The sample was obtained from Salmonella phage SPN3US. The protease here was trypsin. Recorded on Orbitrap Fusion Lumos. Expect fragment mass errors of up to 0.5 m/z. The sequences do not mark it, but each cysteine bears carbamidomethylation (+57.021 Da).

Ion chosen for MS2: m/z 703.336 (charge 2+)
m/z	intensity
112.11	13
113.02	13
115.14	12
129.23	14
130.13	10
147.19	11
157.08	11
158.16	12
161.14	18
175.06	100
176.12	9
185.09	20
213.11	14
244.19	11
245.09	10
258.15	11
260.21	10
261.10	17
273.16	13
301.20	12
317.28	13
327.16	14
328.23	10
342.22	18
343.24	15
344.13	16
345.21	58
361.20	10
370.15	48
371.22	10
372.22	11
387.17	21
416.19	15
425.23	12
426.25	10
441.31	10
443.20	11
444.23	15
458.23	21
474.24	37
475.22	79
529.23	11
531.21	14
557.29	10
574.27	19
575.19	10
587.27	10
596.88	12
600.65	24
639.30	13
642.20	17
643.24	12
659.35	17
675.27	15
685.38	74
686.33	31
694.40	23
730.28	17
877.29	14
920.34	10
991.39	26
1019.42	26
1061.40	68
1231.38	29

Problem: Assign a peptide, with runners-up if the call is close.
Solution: GMRPSFSGGAAPDR (99%)

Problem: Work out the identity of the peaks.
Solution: 175.06 = y1; 387.17 = y3; 458.23 = y4; 643.24 = y7; 730.28 = y8; 1061.40 = y11; 531.21 = y11++; 345.21 = b3; 475.22 = b10++; 1019.42 = b11; 1231.38 = b13; 157.08 = y1-H2O; 370.15 = y3-NH3; 327.16 = b3-H2O; 425.23 = b4-NH3; 920.34 = a10; 991.39 = a11; 529.23 = y5 or b5; 877.29 = y9 or b9; 694.40 = precursor-H2O++; 371.22 = y3-NH3 iso1

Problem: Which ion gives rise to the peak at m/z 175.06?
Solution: What appears at m/z 175.06 is y1, namely the last residue (R), charge 1+.

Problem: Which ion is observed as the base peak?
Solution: What appears at m/z 175.06 is y1, namely the last residue (R), charge 1+.

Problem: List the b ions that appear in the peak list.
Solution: b3, b10, b11 and b13.